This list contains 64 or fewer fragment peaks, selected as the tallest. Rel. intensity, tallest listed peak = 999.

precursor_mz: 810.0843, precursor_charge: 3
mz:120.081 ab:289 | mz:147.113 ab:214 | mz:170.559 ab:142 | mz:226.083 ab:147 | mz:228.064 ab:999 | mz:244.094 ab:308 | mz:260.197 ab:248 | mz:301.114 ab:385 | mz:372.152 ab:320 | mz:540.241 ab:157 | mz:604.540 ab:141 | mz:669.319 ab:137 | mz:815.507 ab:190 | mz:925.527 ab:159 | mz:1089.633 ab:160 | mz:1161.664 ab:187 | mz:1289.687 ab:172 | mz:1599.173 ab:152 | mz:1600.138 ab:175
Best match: NEGAPAVQGTDVEAFQQELALLK
Match confidence: 0.90
Modified residues: none | Calculated mass: 2427.2282 Da | Precursor error: +1.2 ppm | Intensity explained: 51% | Bonds covered: 7 of 22 | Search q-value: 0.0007 | From protein: P antigen family member 5 (PAGE5, Q96GU1) | Observed mass: 2427.231 Da | Stretches of unproven order: N1-E2, P5-A6, V7-A14, F15-L21
Matched peaks: b3 301.114; b4 372.152; b2 244.094; immonium F 120.081; y2 260.197; y1 147.113; y9 1089.633; y8-NH3 925.527; b6 540.241; b2-H2O 226.083

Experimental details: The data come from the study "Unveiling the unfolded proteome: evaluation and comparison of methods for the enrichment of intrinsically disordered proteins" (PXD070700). Derived from Homo sapiens. Enzymatic digestion was performed using trypsin. Acquired on Orbitrap Exploris 240 with HCD.